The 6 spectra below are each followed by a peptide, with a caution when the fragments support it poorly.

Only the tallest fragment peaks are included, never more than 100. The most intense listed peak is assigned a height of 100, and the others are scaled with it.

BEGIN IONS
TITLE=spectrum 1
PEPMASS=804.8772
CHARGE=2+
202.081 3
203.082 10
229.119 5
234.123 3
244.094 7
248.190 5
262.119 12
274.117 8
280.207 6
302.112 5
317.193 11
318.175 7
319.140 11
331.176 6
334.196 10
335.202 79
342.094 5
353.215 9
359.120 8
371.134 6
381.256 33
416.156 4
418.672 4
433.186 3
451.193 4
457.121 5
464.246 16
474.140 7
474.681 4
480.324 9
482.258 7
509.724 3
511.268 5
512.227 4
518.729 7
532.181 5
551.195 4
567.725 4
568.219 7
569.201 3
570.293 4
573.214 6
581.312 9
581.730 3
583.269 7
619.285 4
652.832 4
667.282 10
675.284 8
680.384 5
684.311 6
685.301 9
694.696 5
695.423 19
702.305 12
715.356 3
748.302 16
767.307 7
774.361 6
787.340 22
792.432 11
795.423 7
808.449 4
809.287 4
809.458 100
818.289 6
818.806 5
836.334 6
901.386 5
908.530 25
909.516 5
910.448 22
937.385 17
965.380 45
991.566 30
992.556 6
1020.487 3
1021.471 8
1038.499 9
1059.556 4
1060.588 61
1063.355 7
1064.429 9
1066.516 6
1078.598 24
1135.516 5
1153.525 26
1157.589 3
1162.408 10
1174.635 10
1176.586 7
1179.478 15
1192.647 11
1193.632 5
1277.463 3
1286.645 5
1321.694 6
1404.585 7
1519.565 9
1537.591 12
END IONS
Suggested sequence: GNFNST(+79.97)VNNTVTVR(+6.02)
Chance of being right: 0.80
Next best: GNFNS(+79.97)TVNNTVTVR(+6.02) (0.20)
Protein's organism: Homo sapiens
Peaks accounted for (top candidate): 280.207: y2; 302.112: b3-NH3; 319.140: b3; 381.256: y3; 416.156: b4-NH3; 433.186: b4; 480.324: y4; 695.423: y6; 792.432: y7-NH3; 809.458: y7; 908.530: y8; 991.566: y9-H3PO4; 1078.598: y10-H3PO4; 1176.586: y10; 1192.647: y11-H3PO4

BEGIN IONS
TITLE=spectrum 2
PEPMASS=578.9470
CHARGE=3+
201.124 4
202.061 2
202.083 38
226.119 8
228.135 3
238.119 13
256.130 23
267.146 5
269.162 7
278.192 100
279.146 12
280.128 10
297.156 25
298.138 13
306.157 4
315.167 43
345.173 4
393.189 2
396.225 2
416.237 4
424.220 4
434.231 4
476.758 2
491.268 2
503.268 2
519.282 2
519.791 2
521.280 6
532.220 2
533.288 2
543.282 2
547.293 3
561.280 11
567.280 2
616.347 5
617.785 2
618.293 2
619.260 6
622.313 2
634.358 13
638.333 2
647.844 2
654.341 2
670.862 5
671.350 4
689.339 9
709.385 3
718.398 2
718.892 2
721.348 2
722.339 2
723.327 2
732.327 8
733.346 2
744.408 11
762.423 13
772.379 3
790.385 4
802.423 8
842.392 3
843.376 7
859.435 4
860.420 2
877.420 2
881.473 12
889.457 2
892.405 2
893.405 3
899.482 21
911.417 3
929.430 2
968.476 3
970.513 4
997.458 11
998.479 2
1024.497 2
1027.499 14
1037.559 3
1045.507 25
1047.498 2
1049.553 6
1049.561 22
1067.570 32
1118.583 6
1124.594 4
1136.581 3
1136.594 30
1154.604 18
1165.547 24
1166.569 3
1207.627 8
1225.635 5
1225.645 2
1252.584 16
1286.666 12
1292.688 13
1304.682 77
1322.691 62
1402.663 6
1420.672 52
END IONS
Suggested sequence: NSLPASPAHQLSSS(+79.97)PR(+6.02)
Chance of being right: 0.85
Next best: NSLPASPAHQLSS(+79.97)SPR(+6.02) (0.10)
Elemental formula: C63[13C]6H114N23O27P; Precursor mass error: -0.1 ppm; Share of listed intensity explained: 58%; Protein's organism: Homo sapiens
Peaks accounted for (top candidate): 201.124: SL internal; 202.083: b2; 238.119: PAS-H2O internal; 256.130: PAS internal; 278.192: y2; 297.156: b3-H2O; 298.138: b3-NH3; 306.157: PAH internal; 315.167: b3; 393.189: SPAH internal; 424.220: PASPA internal; 521.280: y5-H3PO4; 532.220: y4; 561.280: PASPAH internal; 617.785: y11-H2O²⁺; 619.260: y5; 634.358: y6-H3PO4; 718.398: y14-H3PO4²⁺; 721.348: b8-NH3; 762.423: y7-H3PO4; 842.392: y7-H2O; 843.376: y7-NH3; 899.482: y8-H3PO4; 970.513: y9-H3PO4; 997.458: y8; 1067.570: y10-H3PO4; 1154.604: y11-H3PO4; 1165.547: y10; 1225.635: y12-H3PO4; 1252.584: y11; 1322.691: y13-H3PO4; 1402.663: y13-H2O; 1420.672: y13

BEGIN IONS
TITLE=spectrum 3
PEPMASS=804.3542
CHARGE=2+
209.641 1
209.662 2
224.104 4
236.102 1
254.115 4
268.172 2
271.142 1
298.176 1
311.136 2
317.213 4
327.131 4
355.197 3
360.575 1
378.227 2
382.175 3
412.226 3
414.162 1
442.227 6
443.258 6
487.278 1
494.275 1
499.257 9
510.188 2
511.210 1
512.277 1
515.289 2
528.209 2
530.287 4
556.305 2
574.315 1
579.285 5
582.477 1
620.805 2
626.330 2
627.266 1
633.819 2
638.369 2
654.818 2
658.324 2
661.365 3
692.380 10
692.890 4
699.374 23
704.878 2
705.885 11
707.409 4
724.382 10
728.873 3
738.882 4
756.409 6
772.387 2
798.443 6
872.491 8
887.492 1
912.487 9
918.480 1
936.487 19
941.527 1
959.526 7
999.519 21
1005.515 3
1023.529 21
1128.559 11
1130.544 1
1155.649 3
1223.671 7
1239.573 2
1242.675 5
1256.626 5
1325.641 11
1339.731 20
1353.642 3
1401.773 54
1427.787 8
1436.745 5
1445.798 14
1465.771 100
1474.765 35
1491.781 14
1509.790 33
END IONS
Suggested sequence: S(+79.97)PSQESNVSLSGSSR(+6.02)
Chance of being right: 0.85
Next best: SPS(+79.97)QESNVSLSGSSR(+6.02) (0.10)
Elemental formula: C53[13C]6H101N20O30P; Precursor mass error: +0.4 ppm; Share of listed intensity explained: 18%; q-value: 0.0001; Protein's organism: Homo sapiens
Peaks accounted for (top candidate): 254.115: b3-H3PO4; 268.172: y2; 382.175: b4-H3PO4; 412.226: y4; 499.257: y5; 699.374: y7; 798.443: y8; 912.487: y9; 999.519: y10; 1128.559: y11; 1256.626: y12; 1325.641: y13-H2O

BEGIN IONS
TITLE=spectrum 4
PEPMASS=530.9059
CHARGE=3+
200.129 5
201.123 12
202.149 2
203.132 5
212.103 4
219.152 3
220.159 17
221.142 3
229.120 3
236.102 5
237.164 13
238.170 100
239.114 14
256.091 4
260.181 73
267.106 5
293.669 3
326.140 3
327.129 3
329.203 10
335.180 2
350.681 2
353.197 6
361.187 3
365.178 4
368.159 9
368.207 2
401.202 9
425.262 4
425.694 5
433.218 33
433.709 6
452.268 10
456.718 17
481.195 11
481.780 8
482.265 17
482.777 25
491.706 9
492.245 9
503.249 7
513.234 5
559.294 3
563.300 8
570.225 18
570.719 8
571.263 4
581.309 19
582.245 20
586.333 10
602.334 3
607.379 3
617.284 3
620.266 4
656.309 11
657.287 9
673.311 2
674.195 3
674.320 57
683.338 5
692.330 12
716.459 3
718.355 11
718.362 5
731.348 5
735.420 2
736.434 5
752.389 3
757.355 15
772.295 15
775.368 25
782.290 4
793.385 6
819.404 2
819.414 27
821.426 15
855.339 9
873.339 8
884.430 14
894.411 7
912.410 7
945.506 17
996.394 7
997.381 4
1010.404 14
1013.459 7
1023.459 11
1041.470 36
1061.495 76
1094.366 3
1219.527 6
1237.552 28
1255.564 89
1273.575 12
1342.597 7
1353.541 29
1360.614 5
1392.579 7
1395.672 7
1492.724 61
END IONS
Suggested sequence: R(+6.02)PS(+79.97)TEDTHEVDSK(+4.03)
Chance of being right: 0.75
Next best: R(+6.02)PST(+79.97)EDTHEVDSK(+4.03) (0.25)
Protein's organism: Homo sapiens
Peaks accounted for (top candidate): 201.123: EV-CO internal; 220.159: y2-H2O; 221.142: y2-NH3; 229.120: EV internal; 238.170: y2; 239.114: TH internal; 260.181: b2; 267.106: HE internal; 329.203: b3-H3PO4; 350.681: y6-H2O²⁺; 353.197: y3; 368.159: THE internal; 401.202: y7-H2O²⁺; 452.268: y4; 456.718: b8-H3PO4²⁺; 559.294: b5-H3PO4; 563.300: y5-H2O; 570.225: b9²⁺; 581.309: y5; 617.284: y11-H3PO4²⁺; 674.320: b6-H3PO4; 718.362: y6; 772.295: b6; 775.368: b7-H3PO4; 819.414: y7; 855.339: b7-H2O; 873.339: b7; 1010.404: b8; 1041.470: b9-H3PO4; 1255.564: b11-H3PO4; 1342.597: b12-H3PO4; 1353.541: b11

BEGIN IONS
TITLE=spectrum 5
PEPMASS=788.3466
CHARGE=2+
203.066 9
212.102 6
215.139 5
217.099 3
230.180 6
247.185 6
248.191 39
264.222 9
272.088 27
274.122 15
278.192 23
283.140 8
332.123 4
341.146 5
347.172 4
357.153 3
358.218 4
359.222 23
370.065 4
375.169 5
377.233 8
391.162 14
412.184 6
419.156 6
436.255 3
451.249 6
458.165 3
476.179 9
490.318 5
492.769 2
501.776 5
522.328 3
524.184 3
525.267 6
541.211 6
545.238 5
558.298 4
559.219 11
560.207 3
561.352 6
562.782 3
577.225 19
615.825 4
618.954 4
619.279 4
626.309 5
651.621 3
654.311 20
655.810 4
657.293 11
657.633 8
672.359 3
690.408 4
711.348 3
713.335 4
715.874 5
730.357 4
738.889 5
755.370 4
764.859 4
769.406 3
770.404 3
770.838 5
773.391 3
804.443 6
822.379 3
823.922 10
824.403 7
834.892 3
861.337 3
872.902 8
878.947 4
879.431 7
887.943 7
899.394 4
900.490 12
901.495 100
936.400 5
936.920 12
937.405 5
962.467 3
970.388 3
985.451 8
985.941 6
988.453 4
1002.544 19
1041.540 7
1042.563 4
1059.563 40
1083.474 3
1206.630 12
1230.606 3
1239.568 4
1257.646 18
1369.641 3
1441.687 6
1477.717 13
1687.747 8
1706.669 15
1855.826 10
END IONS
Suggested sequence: SDS(+79.97)FGTPNEAIEPK(+4.03)
Chance of being right: 0.85
Next best: S(+79.97)DSFGTPNEAIEPK(+4.03) (0.10)
Elemental formula: C64H95[2H]4N16O28P; Precursor mass error: -1.1 ppm; Share of listed intensity explained: 48%; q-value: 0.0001; Protein's organism: Homo sapiens
Peaks accounted for (top candidate): 203.066: b2; 212.102: PN internal; 230.180: y2-H2O; 248.191: y2; 272.088: b3-H3PO4; 341.146: PNE internal; 359.222: y3-H2O; 370.065: b3; 377.233: y3; 412.184: PNEA internal; 419.156: b4-H3PO4; 451.249: y8²⁺; 476.179: b5-H3PO4; 490.318: y4; 492.769: y9-H2O²⁺; 501.776: y9²⁺; 525.267: PNEAI internal; 561.352: y5; 577.225: b6-H3PO4; 654.311: PNEAIE internal; 804.443: y7; 901.495: y8; 1002.544: y9; 1041.540: y10-H2O; 1059.563: y10; 1206.630: y11

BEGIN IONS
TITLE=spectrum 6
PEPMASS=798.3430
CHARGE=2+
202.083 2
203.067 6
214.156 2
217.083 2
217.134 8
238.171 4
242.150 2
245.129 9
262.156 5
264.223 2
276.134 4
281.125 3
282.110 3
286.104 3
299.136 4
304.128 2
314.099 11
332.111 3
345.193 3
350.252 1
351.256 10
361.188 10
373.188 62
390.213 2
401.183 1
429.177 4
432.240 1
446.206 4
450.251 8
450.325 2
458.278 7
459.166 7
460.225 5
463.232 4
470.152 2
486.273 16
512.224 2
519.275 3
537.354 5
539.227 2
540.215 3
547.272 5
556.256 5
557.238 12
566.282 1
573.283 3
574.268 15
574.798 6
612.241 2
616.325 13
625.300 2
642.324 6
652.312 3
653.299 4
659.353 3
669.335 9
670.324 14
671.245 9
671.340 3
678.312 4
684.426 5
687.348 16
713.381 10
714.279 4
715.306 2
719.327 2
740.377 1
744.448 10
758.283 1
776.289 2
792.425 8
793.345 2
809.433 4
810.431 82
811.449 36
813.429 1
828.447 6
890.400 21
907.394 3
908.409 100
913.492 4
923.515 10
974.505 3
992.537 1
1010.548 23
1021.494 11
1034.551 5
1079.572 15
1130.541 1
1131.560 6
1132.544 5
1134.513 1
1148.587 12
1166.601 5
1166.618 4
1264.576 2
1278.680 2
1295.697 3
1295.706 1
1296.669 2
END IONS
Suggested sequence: DSESS(+79.97)PNDFSVSLK(+4.03)
Chance of being right: 0.75
Next best: DSES(+79.97)SPNDFSVSLK(+4.03) (0.10)
Protein's organism: Homo sapiens
Peaks accounted for (top candidate): 203.067: b2; 264.223: y2; 314.099: b3-H2O; 332.111: b3; 351.256: y3; 450.325: y4; 537.354: y5; 684.426: y6; 913.492: y8; 992.537: y9-H2O; 1010.548: y9; 1079.572: y10-H3PO4; 1166.601: y11-H3PO4; 1264.576: y11

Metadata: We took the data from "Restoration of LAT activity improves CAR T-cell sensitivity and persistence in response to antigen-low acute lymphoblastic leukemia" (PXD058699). Derived from Homo sapiens. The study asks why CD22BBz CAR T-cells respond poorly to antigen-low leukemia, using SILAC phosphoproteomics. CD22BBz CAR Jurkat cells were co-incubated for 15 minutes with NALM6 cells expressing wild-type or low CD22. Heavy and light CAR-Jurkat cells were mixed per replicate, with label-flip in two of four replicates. Proteolytic enzyme: trypsin. The mass spectrometer was Q Exactive HF-X. These are deconvoluted peaks, so an ion of higher charge, the precursor included, can appear at its 1+ m/z.